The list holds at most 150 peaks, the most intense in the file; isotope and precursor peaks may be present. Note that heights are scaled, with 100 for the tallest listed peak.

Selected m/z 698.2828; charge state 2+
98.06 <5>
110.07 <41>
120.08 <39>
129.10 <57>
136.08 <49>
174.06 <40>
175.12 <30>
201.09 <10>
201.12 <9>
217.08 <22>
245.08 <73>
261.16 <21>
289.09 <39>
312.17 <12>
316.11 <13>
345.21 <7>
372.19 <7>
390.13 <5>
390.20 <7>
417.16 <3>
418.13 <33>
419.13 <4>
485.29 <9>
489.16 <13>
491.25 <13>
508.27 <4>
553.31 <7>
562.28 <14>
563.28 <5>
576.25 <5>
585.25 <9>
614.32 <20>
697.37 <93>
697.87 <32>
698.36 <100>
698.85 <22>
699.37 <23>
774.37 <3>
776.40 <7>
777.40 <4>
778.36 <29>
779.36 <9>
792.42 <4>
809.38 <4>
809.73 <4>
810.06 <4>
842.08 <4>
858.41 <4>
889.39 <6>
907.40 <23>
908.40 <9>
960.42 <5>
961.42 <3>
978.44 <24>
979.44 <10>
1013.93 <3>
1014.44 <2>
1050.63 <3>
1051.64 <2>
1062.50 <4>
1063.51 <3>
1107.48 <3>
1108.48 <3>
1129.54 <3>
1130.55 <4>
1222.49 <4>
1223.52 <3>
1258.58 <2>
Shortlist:
#1 [Acetyl]-MDEAETDATENK (99%)
Precursor mass error: +0.2 ppm; Source protein: Polycomb group RING finger protein 6 (Pcgf6, Q99NA9); Neutral mass: 1394.551 Da; Order taken from the database: T6-D7, N11-K12
Labelled peaks:
* 129.10 = y1-H2O
* 174.06 = b1
* 261.16 = y2
* 289.09 = b2
* 316.11 = int. DEA
* 372.19 = y3-H2O
* 390.13 = a3
* 390.20 = y3
* 417.16 = int. AETD
* 418.13 = b3
* 419.13 = b3 13C
* 489.16 = b4
* 491.25 = y4
* 562.28 = y5
* 778.36 = y7
* 779.36 = y7 13C
* 889.39 = y8-H2O
* 907.40 = y8
* 908.40 = y8 13C
* 960.42 = y9-H2O
* 961.42 = y9-H2O 13C
* 978.44 = y9
* 979.44 = y9 13C
* 1107.48 = y10
* 1108.48 = y10 13C

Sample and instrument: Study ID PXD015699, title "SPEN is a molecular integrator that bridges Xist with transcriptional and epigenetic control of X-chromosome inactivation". Sample species: Mus musculus. Experimental condition: material: nuclear extract; extract: GFP-trap immunoprecipitate. The sample was digested using trypsin. Spectra were acquired by HCD fragmentation; the instrument was Q Exactive HF-X.